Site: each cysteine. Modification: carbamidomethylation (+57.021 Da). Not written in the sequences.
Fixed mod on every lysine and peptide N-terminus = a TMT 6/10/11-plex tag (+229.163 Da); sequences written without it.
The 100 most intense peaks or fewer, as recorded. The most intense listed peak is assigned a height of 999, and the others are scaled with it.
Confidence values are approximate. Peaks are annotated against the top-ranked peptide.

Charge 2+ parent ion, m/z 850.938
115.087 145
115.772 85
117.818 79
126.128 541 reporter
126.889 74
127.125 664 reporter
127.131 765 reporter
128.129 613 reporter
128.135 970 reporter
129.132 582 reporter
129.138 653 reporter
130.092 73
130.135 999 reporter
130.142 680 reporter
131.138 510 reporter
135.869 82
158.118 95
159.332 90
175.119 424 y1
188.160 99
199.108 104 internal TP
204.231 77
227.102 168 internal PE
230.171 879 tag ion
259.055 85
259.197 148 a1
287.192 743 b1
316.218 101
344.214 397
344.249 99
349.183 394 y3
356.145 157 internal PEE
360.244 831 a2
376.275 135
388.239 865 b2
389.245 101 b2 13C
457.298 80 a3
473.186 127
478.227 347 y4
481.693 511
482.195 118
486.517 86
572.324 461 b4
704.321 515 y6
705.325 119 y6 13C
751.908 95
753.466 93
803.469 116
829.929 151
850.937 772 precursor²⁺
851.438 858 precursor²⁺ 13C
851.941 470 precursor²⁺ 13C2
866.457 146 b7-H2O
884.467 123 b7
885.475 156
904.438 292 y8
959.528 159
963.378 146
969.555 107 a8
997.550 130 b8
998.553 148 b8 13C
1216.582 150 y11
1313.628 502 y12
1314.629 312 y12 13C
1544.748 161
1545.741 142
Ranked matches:
1) GTPSPQSIPEESSR [very strong]
PTMs: only the fixed ones | Chemical formula: C68[13C]4H118N19[15N]O27 | Monoisotopic mass: 1699.8580 Da | Backbone bonds with an ion: 10 of 13 | Observed mass: 1699.861 Da

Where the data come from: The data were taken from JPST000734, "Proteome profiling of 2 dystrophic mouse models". Sample: Mus musculus. Sample conditions: strain: C57BL/6 background; material: tibialis anterior muscle; health: mixed: healthy and Duchenne muscular dystrophy models; time: 80 weeks of age; multiplexed genotypes: wild type, mdx, mdx52 (3 mice each); fraction: IEF fraction 53. The protein sample was treated with trypsin for digestion. MS2 spectra: HCD, acquired on Q Exactive.